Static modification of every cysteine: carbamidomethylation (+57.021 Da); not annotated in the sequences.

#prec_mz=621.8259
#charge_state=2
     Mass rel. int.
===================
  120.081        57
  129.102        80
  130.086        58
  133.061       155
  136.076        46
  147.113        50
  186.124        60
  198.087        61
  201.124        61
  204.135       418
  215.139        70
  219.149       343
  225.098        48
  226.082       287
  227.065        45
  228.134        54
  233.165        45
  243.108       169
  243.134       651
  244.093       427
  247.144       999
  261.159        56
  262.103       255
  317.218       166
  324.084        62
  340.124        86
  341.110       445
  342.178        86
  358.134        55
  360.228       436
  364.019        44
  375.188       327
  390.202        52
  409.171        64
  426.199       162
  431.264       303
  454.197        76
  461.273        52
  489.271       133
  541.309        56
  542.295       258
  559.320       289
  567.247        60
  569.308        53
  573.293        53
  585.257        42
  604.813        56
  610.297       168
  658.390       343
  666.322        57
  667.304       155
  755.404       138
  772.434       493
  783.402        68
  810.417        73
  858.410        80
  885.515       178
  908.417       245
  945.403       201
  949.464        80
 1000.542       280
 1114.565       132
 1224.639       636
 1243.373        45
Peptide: QNDLNVQNLGK
Est. probability: 99%
Runners-up: none close
Modifications: none | Mass error: +0.7 ppm | Explained intensity: 44% | Source protein: Phosphoenolpyruvate carboxykinase [GTP] (LOC113494263, A0A7E5VJ54) | Taxon: Trichoplusia ni | Observed mass: 1241.637 Da
Peak identities: 129.10 = y1-H2O; 130.09 = y1-NH3; 147.11 = y1; 186.12 = y2-H2O; 204.14 = y2; 225.10 = b2-H2O; 226.08 = b2-NH3; 228.13 = int. LN; 243.11 = b2; 317.22 = y3; 340.12 = b3-H2O; 341.11 = b3-NH3; 342.18 = int. NVQ; 358.13 = b3; 431.26 = y4; 454.20 = b4-NH3; 542.30 = y5-NH3; 559.32 = y5; 567.25 = b5-H2O; 585.26 = b5; 658.39 = y6; 666.32 = b6-H2O; 667.30 = b6-NH3; 755.40 = y7-NH3; 772.43 = y7; 885.52 = y8; 908.42 = b8-H2O; 1000.54 = y9

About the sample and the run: Species in the dataset: Spodoptera frugiperda and Trichoplusia ni. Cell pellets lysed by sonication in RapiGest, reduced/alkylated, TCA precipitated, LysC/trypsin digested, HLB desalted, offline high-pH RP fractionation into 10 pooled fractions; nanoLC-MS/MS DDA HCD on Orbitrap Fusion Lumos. Sample details: strain: High Five; material: cells; extract: tryptic peptides, high pH reversed-phase prefractionated; method: MaxQuant Andromeda peak list, HCD FTMS. Peptides were produced with trypsin as the protease. The peak lists were processed by MaxQuant, which moves fragments of known charge to their 1+ m/z.